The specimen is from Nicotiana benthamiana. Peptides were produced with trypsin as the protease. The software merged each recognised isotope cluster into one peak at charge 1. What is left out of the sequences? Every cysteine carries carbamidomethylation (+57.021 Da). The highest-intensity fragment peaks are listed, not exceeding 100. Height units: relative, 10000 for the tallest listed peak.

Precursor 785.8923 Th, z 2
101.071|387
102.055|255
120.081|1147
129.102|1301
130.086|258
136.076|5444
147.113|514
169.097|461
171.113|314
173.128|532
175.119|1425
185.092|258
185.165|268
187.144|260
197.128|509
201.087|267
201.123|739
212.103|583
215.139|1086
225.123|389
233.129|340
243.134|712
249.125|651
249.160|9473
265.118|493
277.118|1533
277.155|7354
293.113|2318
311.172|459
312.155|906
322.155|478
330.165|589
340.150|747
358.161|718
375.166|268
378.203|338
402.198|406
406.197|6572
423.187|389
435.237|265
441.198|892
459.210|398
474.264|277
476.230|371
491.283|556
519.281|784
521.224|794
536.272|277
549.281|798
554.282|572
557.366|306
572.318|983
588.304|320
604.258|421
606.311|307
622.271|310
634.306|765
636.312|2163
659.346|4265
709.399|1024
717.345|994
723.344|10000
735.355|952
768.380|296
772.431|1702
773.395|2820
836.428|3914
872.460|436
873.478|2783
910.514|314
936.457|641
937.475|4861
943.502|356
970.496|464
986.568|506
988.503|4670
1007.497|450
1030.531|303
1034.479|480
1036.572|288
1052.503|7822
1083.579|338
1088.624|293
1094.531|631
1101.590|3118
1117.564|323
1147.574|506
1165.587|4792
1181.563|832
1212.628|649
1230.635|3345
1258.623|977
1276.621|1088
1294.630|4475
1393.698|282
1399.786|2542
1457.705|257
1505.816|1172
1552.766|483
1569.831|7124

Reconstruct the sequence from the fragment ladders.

The uncharged mass of the precursor at m/z 785.8923 (2+) is 1569.770 Da.

Beginning at water plus a proton (19.018), read the y ions from the C-terminus:
y1 175.119: +156.101 = R
y2 322.155: +147.036 = M(+15.99)
y3 435.237: +113.082 = L/I
y4 549.281: +114.044 = N
y5 636.312: +87.031 = S
y6 723.344: +87.032 = S
y7 836.428: +113.084 = L/I
y8 937.475: +101.047 = T
y9 1052.503: +115.028 = D
y10 1165.587: +113.084 = L/I
y11 1294.630: +129.043 = E
The last y ion falls 276.15 short of MH+, which corresponds to maybe L/I + Y; order not shown

b ladder as read from the N-terminus, with a proton (1.007) as the base:
b2 277.155: +276.148 = maybe L/I + Y; order not shown
b3 406.197: +129.042 = E
b4 519.281: +113.084 = L/I
b5 634.306: +115.025 = D
b6 735.355: +101.049 = T

Reading, N- to C-terminus: [gap 276.148]ELDTLSSNLM[Oxidation]R (unresolved stretches are given as masses). Leu and Ile weigh the same, so both are written L.

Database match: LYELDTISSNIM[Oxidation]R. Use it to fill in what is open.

276.148 Da is LY, whose residues add up to 276.147.
Its calculated mass is 1569.771 Da, and the precursor gives 1569.770.

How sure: 0.99
Ions assigned:
102.055 → Imm-E
136.076 → Imm-Y
173.128 → int IS-CO
175.119 → y1
187.144 → int TI-CO
197.128 → int TI-H2O
201.123 → int IS
215.139 → int TI
225.123 → int EL-H2O
243.134 → int EL
249.160 → a2
265.118 → int YE-CO
277.155 → b2
293.113 → int YE
312.155 → int LDT-H2O
322.155 → y2
330.165 → int LDT
340.150 → int ELD-H2O
358.161 → int ELD
375.166 → int NIM[Oxidation]
378.203 → a3
402.198 → int ISSN
406.197 → b3
435.237 → y3
459.210 → int ELDT
491.283 → a4
519.281 → b4
521.224 → int YELD
549.281 → y4
572.318 → y5-CH4SO
606.311 → a5
634.306 → b5
636.312 → y5
659.346 → y6-CH4SO
717.345 → b6-H2O
723.344 → y6
735.355 → b6
772.431 → y7-CH4SO
836.428 → y7
873.478 → y8-CH4SO
937.475 → y8
988.503 → y9-CH4SO
1052.503 → y9
1101.590 → y10-CH4SO
1147.574 → y10-H2O
1165.587 → y10
1230.635 → y11-CH4SO
1276.621 → y11-H2O
1294.630 → y11
1393.698 → y12-CH4SO